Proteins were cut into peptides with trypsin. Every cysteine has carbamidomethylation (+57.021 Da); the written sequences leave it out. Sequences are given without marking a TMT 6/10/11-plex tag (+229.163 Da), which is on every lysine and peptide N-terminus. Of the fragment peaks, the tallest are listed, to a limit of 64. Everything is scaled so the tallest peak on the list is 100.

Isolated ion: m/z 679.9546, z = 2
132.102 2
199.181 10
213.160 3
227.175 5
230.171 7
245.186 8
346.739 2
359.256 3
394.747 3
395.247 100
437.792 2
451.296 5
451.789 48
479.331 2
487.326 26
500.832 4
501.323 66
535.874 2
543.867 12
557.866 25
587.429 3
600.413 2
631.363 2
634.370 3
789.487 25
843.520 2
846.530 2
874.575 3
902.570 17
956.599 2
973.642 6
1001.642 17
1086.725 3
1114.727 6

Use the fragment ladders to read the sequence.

Converting the precursor at m/z 679.9546 (2+) to neutral mass gives 1357.895 Da.

b series, reading in from the N-terminus, initial value a proton (1.007):
b1 587.429: +586.422 = K(+229.16) with the terminal +229.16
b3 789.487: +202.058 = a gap consistent with A + M, or D + S
b4 902.570: +113.083 = L/I
b5 1001.642: +99.072 = V
b6 1114.727: +113.085 = L/I
Step from the final b ion to the whole peptide (MH+ - H2O): 226.16 = possibly L/I + L/I

These steps get as far as K[gap 202.058]LVL[gap 226.16], leaving the gaps open. Any L could be I.

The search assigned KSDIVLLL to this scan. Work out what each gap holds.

202.058: SD, 202.059 by calculation
226.16: LL, 226.168 by calculation
The peptide's calculated mass is 1357.895 Da.

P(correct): 99%
Fragment ions: 132.102 [y1]; 213.160 [int IV]; 227.175 [y2-H2O]; 230.171 [intact tag]; 245.186 [y2]; 451.789 [b4 2+]; 501.323 [b5 2+]; 557.866 [b6 2+]; 587.429 [b1]; 789.487 [b3]; 874.575 [a4]; 902.570 [b4]; 973.642 [a5]; 1001.642 [b5]; 1086.725 [a6]; 1114.727 [b6]